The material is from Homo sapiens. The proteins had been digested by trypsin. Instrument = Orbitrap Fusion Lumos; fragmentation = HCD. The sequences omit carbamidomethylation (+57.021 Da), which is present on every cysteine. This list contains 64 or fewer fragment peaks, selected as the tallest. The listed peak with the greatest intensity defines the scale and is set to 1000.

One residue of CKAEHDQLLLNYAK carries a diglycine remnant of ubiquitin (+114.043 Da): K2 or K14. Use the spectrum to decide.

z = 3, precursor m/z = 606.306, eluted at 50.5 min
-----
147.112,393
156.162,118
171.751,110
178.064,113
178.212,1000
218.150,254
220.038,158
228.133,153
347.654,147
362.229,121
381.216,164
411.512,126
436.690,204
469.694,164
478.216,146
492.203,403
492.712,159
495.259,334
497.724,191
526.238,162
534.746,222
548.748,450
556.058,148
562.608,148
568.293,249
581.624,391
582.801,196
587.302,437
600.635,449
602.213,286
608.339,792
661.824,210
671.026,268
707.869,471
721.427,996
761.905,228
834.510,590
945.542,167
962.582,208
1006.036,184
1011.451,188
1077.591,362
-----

y5 at 608.339, y6 at 721.427 and y7 at 834.510 can be matched with the modification on K2, but not with it on K14. The modification resides on K2; written in full, CK[GG]AEHDQLLLNYAK.

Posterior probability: 99%
Peak labels:
| m/z | ion |
|---|---|
| 147.11 | y1 |
| 218.15 | y2 |
| 381.22 | y3 |
| 495.26 | y4 |
| 608.34 | y5 |
| 721.43 | y6 |
| 834.51 | y7 |
| 962.58 | y8 |
| 1077.59 | y9 |
| 707.87 | y12(2+) |
| 492.20 | b7(2+) |
| 548.75 | b8(2+) |
| 661.82 | b10(2+) |
| 945.54 | y8-NH3 |
| 600.64 | prec-NH3(3+) |
| 228.13 | int. LN |